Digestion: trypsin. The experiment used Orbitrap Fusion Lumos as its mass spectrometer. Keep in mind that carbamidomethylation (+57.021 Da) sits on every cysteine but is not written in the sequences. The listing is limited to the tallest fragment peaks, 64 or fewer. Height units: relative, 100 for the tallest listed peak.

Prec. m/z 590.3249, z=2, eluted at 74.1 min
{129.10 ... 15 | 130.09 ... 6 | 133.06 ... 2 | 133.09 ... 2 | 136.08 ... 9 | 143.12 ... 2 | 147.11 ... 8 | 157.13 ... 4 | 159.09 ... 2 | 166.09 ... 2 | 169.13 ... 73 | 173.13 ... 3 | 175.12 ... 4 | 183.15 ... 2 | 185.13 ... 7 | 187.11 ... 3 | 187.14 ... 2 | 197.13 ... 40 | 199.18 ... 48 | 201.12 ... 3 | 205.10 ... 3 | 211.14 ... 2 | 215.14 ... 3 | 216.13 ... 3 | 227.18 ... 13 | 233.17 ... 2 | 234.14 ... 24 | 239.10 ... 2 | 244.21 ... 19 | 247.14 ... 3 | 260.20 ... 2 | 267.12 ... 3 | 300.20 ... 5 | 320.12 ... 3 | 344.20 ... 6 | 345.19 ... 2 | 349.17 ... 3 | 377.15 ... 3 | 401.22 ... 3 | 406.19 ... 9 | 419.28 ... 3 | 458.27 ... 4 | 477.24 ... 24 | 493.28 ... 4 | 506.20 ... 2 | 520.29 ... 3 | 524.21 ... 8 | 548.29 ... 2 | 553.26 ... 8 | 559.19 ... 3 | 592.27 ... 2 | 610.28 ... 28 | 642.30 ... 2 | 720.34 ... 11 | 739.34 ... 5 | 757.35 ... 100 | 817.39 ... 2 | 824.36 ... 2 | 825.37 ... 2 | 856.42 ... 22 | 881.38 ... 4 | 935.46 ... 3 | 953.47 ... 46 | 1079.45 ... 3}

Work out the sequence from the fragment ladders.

Precursor at m/z 590.3249 and 2+, hence neutral mass 1178.635 Da.

In the y series, reading runs from the C-terminus and begins at water plus a proton (19.018):
y1 147.11: +128.09 = K
y2 234.14: +87.03 = S
y3 349.17: +115.03 = D
y4 406.19: +57.02 = G
y5 553.26: +147.07 = F
y6 610.28: +57.02 = G
y7 757.35: +147.07 = F
y8 856.42: +99.07 = V
y9 953.47: +97.05 = P
The whole peptide (MH+) lies 226.17 above the last y ion, matching possibly L/I + L/I

Partial sequence: [gap 226.17]PVFGFGDSK.

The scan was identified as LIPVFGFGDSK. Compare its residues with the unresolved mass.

226.17 = LI (calculated 226.168)
The whole peptide comes to 1178.634 Da, against 1178.635 measured.

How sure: high
Fragment annotation: 129.10 y1-H2O+ | 130.09 y1-NH3+ | 147.11 y1+ | 169.13 int(PV-CO) | 183.15 int(IP-CO) | 197.13 int(PV) | 199.18 a2+ | 205.10 int(FG) | 211.14 int(IP) | 216.13 y2-H2O+ | 227.18 b2+ | 234.14 y2+ | 247.14 int(VF) | 320.12 int(FGD) | 344.20 int(PVF) | 349.17 y3+ | 377.15 int(GFGD) | 401.22 int(PVFG) | 406.19 y4+ | 477.24 y9++ | 548.29 int(PVFGF) | 553.26 y5+ | 592.27 y6-H2O+ | 610.28 y6+ | 739.34 y7-H2O+ | 757.35 y7+ | 856.42 y8+ | 935.46 y9-H2O+ | 953.47 y9+